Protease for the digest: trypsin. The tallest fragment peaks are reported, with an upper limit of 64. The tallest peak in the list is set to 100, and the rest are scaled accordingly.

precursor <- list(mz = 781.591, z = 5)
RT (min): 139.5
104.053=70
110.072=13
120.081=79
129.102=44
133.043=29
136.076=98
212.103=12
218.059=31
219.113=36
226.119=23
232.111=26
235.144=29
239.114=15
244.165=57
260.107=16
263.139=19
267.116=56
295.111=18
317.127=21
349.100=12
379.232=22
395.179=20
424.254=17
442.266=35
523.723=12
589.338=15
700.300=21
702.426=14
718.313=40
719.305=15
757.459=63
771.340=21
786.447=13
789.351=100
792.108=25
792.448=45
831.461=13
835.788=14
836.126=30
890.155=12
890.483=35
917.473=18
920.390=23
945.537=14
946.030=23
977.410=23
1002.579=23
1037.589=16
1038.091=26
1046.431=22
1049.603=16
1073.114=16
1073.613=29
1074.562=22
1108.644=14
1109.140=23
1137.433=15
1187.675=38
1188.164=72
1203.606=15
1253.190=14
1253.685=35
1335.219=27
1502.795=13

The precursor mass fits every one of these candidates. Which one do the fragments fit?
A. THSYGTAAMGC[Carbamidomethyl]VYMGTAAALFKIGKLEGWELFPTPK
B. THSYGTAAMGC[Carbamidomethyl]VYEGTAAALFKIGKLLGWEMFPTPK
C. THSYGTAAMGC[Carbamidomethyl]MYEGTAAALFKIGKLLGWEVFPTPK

Best fit: A

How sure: firm
Fragment matches:
- 104.053: imm(M)
- 110.072: imm(H)
- 120.081: imm(F)
- 129.102: y1-H2O
- 133.043: imm(C(cam))
- 136.076: imm(Y)
- 218.059: internal GC[Carbamidomethyl]
- 232.111: internal C[Carbamidomethyl]V-CO
- 235.144: internal VY-CO
- 239.114: b2
- 244.165: y2
- 260.107: internal C[Carbamidomethyl]V
- 263.139: internal VY
- 267.116: internal YM-CO
- 295.111: internal YM
- 317.127: internal GC[Carbamidomethyl]V
- 349.100: internal MGC[Carbamidomethyl]
- 395.179: b8++
- 424.254: y4-H2O
- 442.266: y4
- 589.338: y5
- 700.300: b13++
- 702.426: y6
- 718.313: b7
- 771.340: b8-H2O
- 789.351: b8
- 792.108: y22+++
- 792.448: y22+++ isotope
- 831.461: y7
- 835.788: y23+++
- 836.126: y23+++ isotope
- 890.155: y24+++
- 890.483: y24+++ isotope
- 920.390: b9
- 945.537: y16++
- 977.410: b10
- 1037.589: y18++
- 1038.091: y18++ isotope
- 1073.114: y19++
- 1073.613: y19++ isotope
- 1074.562: y9
- 1108.644: y20++
- 1109.140: y20++ isotope
- 1137.433: b11
- 1187.675: y22++
- 1203.606: y10
- 1253.190: y23++
- 1253.685: y23++ isotope